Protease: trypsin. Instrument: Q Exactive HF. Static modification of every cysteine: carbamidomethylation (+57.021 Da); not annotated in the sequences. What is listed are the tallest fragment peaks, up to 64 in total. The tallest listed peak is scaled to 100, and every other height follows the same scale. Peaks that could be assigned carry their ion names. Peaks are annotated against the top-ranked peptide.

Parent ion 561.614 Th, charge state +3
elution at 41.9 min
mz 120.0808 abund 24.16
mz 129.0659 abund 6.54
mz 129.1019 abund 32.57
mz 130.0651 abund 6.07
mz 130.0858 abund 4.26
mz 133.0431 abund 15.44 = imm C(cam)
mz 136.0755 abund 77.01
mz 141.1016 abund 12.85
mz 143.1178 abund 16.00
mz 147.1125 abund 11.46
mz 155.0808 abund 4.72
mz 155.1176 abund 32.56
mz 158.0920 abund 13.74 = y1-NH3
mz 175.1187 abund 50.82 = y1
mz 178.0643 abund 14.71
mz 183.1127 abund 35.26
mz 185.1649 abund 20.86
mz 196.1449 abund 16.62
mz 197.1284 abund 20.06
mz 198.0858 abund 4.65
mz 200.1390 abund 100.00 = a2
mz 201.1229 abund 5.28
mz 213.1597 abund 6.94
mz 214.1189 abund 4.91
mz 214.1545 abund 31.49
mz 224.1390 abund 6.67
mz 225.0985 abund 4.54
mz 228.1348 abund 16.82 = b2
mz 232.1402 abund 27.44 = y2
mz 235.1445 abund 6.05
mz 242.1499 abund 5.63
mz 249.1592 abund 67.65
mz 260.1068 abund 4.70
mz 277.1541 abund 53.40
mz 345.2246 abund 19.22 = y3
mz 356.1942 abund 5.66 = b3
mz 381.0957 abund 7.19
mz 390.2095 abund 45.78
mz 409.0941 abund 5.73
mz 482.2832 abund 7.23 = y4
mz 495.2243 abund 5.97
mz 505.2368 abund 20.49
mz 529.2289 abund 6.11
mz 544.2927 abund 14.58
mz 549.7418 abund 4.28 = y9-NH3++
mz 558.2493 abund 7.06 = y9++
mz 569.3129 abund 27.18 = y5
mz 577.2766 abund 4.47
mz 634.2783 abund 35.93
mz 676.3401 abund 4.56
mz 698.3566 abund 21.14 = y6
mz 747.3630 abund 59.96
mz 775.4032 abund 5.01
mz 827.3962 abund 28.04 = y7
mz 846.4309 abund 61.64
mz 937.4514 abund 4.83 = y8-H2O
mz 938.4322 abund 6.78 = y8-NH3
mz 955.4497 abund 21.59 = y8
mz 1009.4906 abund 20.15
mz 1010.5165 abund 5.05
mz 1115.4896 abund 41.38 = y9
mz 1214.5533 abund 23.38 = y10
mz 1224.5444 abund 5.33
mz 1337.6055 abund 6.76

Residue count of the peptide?
Number of residues: 14.

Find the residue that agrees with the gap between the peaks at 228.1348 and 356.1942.
Observed difference: 128.0594. Matching residue: glutamine (Q). Residue mass: 128.0586.

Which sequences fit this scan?
NIQIVCQEESHLGR (99%)

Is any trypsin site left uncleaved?
No missed cleavages.

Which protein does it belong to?
Methylmalonyl-CoA mutase (HYPDE_36358, N0B7D7, Hyphomicrobium denitrificans), residues 364 to 377.

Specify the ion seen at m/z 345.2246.
At m/z 345.2246 the ion is y3, which denotes the last 3 residues (LGR), charge 1+.

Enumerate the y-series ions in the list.
y1, y2, y3, y4, y5, y6, y7, y8, y9 and y10.